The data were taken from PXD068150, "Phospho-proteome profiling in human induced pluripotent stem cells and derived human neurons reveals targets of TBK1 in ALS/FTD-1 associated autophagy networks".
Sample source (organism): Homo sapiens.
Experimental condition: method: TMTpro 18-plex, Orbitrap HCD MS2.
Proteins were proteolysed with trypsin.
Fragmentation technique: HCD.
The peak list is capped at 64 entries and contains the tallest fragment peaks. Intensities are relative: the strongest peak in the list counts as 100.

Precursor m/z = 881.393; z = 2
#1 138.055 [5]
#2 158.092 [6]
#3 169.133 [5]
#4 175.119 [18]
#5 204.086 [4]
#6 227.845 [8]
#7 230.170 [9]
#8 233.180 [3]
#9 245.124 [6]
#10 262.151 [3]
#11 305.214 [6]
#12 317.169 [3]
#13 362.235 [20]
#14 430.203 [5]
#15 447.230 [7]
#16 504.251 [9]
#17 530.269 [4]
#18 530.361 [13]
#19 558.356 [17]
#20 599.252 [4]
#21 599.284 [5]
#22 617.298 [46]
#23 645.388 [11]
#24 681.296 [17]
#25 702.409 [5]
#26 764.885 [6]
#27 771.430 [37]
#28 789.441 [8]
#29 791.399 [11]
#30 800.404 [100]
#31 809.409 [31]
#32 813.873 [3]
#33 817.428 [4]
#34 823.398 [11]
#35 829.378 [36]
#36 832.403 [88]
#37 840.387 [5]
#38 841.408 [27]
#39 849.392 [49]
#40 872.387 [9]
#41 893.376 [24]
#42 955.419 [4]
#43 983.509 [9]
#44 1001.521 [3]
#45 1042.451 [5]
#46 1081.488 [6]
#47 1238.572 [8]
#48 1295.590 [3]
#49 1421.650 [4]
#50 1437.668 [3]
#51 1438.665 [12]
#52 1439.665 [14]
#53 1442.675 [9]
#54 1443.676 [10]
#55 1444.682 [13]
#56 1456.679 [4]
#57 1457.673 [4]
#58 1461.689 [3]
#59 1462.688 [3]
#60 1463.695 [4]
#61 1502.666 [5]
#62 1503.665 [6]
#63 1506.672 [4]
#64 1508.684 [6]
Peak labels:
  832.403 p-H3PO4 2+
  849.392 p-CH4SO 2+
  617.298 y6-CH4SO
  771.430 b6-H3PO4
  829.378 y8-CH4SO
  893.376 y8
  362.235 b1
  175.119 y1
  681.296 y6
  558.356 b3
  530.361 a3
  645.388 b4
  872.387 p-H2O 2+
  983.509 b8-H3PO4
  447.230 y4
  158.092 y1-NH3
  245.124 y2-NH3
  305.214 tag ion
  1081.488 b8
  702.409 b5
  430.203 y4-NH3
  530.269 y5-CH4SO
  262.151 y2
Peptide matches:
* (+304.21)-GPVSGS(+79.97)PDSM(+15.99)NASR, confident, 99%
Modifications: a TMTpro tag on the N-terminus, phosphorylation on S6 and oxidation on M10
Formula: C61[13C]7H114N19[15N]2O29PS
Share of listed intensity explained: 53%
Organism: Homo sapiens